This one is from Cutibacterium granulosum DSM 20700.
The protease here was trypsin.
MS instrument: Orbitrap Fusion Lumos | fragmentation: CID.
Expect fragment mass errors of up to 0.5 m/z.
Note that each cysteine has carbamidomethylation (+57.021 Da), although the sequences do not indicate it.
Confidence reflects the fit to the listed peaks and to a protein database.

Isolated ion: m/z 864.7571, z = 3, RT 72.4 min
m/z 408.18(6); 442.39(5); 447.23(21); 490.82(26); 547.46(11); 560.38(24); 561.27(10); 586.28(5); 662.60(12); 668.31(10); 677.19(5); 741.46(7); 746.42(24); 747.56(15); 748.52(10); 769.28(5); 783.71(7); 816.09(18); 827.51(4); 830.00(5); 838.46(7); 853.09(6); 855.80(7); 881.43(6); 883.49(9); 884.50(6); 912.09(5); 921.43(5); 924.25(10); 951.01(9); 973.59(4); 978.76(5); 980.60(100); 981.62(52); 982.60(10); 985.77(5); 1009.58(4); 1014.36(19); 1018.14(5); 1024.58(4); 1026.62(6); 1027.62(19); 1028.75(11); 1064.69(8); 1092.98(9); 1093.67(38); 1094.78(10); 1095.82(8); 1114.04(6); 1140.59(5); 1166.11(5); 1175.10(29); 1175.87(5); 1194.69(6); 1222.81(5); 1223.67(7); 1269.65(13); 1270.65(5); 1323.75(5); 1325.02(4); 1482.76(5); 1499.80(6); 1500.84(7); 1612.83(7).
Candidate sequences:
- FPYGTGEQFLETELPHWLGSGAR, 99%
Explained intensity: 70% | Backbone bonds with an ion: 13 of 22 | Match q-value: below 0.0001 | Neutral mass: 2591.249 Da | Residues whose order the peaks leave open: P2-Y3, G4-T5, E7-F9, L18-R23
What each peak is:
m/z 408.18(6) [b3+]; 442.39(5) [n/a]; 447.23(21) [y5+ or b4-H2O+]; 490.82(26) [y9++]; 547.46(11) [y10++]; 560.38(24) [y6+]; 561.27(10) [y6+ M+1]; 586.28(5) [n/a]; 662.60(12) [y12++]; 668.31(10) [n/a]; 677.19(5) [n/a]; 741.46(7) [b13-H2O++]; 746.42(24) [y7+]; 747.56(15) [y7+ M+1]; 748.52(10) [n/a]; 769.28(5) [n/a]; 783.71(7) [n/a]; 816.09(18) [y22+++]; 827.51(4) [n/a]; 830.00(5) [n/a]; 838.46(7) [n/a]; 853.09(6) [n/a]; 855.80(7) [n/a]; 881.43(6) [n/a]; 883.49(9) [y8+]; 884.50(6) [y8+ M+1]; 912.09(5) [y16-H2O++]; 921.43(5) [n/a]; 924.25(10) [b16++]; 951.01(9) [n/a]; 973.59(4) [n/a]; 978.76(5) [n/a]; 980.60(100) [y9+]; 981.62(52) [y9+ M+1]; 982.60(10) [n/a]; 985.77(5) [y17++]; 1009.58(4) [b9-H2O+]; 1014.36(19) [y18++]; 1018.14(5) [n/a]; 1024.58(4) [n/a]; 1026.62(6) [n/a]; 1027.62(19) [b9+]; 1028.75(11) [b9+ M+1]; 1064.69(8) [n/a]; 1092.98(9) [y20++ or b19-H2O++]; 1093.67(38) [y10+]; 1094.78(10) [y10+ M+1]; 1095.82(8) [n/a]; 1114.04(6) [n/a]; 1140.59(5) [b10+]; 1166.11(5) [n/a]; 1175.10(29) [n/a]; 1175.87(5) [n/a]; 1194.69(6) [n/a]; 1222.81(5) [y11+]; 1223.67(7) [n/a]; 1269.65(13) [b11+]; 1270.65(5) [b11+ M+1]; 1323.75(5) [y12+]; 1325.02(4) [n/a]; 1482.76(5) [n/a]; 1499.80(6) [b13+]; 1500.84(7) [n/a]; 1612.83(7) [b14+].